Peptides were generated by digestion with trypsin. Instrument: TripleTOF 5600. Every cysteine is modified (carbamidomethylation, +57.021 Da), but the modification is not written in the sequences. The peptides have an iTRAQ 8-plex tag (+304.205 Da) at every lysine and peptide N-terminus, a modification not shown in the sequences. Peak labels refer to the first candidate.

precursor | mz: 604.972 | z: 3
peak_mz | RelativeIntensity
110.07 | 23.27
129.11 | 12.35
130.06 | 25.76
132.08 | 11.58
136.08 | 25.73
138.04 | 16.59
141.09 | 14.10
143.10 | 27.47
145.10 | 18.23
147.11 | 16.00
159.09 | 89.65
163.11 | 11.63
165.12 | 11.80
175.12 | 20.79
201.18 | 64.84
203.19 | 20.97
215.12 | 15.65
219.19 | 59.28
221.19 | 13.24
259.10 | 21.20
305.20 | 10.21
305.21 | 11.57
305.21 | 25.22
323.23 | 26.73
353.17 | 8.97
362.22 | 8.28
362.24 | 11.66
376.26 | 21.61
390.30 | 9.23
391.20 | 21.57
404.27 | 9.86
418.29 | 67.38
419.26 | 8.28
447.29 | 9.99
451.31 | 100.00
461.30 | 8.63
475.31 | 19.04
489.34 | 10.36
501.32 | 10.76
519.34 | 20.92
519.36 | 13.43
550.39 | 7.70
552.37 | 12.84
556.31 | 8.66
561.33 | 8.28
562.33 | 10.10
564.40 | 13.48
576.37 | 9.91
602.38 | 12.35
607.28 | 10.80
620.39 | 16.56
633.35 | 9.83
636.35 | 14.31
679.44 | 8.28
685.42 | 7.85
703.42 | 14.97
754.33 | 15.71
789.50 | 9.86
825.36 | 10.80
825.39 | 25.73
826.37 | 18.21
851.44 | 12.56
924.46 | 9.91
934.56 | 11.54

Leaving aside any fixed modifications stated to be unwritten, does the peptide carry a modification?
No, none to report.

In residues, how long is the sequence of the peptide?
It contains 13 residues.

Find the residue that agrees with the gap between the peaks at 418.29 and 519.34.
The separation is 101.05, consistent with threonine (T) at residue mass 101.05.

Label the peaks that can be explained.
  175.12 y1 +R
  391.20 y3 +SE
  607.28 y5 +TD
  754.33 y6 +F
  825.36 y7 +A
  924.46 y8 +V
  418.29 b1 +I
  519.34 b2 +T
  703.42 b4 +PS
  501.32 b2-H2O
  685.42 b4-H2O
  390.30 a1
  159.09 imm(W)
  305.21 whole tag

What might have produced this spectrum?
ITPSWVAFTDSER
P(correct): 0.99